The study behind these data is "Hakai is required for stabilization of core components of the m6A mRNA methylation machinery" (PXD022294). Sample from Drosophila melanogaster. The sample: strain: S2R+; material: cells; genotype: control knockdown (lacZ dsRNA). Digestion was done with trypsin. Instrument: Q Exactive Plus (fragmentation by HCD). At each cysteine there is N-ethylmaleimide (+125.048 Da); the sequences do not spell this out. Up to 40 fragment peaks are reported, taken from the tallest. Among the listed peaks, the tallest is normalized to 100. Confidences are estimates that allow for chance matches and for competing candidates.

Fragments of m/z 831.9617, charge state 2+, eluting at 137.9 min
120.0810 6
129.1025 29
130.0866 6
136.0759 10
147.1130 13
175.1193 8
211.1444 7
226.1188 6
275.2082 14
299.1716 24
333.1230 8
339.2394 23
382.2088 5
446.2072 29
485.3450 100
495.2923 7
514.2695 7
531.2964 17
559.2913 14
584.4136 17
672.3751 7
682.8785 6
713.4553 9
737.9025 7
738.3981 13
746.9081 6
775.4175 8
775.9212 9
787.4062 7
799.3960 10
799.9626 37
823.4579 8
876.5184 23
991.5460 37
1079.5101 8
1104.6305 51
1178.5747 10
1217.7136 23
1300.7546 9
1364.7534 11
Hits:
- LGQM[+15.9949]ILDYEVPLKK (0.99)
Mods: oxidation on M4 | Chemical formula: C76H127N17O22S | Mass error: +1.6 ppm | Share of listed intensity explained: 93% | Cleavages seen: 12 of 13 | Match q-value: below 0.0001 | From protein: Membrane-associated protein Hem (Hem, P55162) | Observed mass: 1661.909 Da | Stretches of unproven order: P11-L12
Ions assigned: 129.1025 y1-H2O+, 130.0866 y1-NH3+, 136.0759 imm. Y, 147.1130 y1+, 211.1444 int. PL, 275.2082 y2+, 299.1716 b3+, 333.1230 int. GQM[+15.9949], 339.2394 int. PLK, 382.2088 b4-CH4SO+, 446.2072 b4+, 485.3450 y4+, 495.2923 b5-CH4SO+, 531.2964 a5+, 559.2913 b5+, 584.4136 y5+, 672.3751 b6+, 682.8785 y11++, 713.4553 y6+, 737.9025 y12-H2O++, 738.3981 y12-NH3++, 746.9081 y12++, 775.4175 y13++, 775.9212 y13++ isotope, 787.4062 b7+, 799.9626 parent-CH4SO++, 876.5184 y7+, 991.5460 y8+, 1079.5101 b9+, 1104.6305 y9+, 1178.5747 b10+, 1217.7136 y10+, 1300.7546 y11-CH4SO+, 1364.7534 y11+